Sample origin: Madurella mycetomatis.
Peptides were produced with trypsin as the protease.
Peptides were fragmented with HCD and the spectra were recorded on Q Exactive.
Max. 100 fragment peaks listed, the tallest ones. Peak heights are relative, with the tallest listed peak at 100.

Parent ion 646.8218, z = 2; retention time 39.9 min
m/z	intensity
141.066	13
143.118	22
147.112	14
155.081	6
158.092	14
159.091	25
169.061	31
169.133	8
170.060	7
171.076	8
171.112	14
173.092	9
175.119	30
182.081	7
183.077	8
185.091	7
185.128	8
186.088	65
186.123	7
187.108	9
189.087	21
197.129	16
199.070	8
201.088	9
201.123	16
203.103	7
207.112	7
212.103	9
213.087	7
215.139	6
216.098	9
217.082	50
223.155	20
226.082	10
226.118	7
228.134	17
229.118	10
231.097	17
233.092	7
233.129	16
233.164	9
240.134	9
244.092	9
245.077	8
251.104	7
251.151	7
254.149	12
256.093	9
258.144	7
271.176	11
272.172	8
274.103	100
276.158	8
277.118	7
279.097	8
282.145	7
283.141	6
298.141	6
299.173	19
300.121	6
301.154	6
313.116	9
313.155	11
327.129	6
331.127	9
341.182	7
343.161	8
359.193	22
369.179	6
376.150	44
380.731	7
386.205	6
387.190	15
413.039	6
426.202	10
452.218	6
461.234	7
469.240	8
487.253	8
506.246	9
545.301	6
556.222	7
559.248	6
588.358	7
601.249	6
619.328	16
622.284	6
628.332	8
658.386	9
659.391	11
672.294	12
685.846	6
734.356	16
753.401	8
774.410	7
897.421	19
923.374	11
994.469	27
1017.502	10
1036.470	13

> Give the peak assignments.
147.112 = y(1) +K; 276.158 = y(2) +E; 506.246 = y(4) +TE; 619.328 = y(5) +L; 734.356 = y(6) +D; 897.421 = y(7) +Y; 994.469 = y(8) +P; 186.088 = b(2) +AN; 299.173 = b(3) +L; 1017.502 = b(9); 258.144 = y(2)-18; 387.190 = y(3)-18; 169.061 = b(2)-17; 282.145 = b(3)-17; 158.092 = a(2); 271.176 = a(3); 376.150 = int(PYD)

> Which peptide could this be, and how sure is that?
* ANLPYDLTEEK 99%